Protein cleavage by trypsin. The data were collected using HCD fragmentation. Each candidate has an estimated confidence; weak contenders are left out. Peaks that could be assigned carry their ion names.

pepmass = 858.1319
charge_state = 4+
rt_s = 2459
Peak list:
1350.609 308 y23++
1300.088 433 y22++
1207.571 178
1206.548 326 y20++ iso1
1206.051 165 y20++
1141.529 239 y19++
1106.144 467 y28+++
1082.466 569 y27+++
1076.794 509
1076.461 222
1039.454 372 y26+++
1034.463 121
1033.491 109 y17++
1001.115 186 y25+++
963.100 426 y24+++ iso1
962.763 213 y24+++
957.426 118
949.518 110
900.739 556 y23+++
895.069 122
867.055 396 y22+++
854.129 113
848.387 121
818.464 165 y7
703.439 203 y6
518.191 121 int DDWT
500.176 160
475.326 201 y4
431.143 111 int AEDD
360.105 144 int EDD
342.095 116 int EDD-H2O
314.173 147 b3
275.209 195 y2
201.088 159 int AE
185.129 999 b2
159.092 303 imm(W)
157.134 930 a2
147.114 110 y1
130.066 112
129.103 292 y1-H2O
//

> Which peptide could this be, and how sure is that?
{"LAEDDWTGMESEEENKKDDEEMDIDTVKK": "99%"}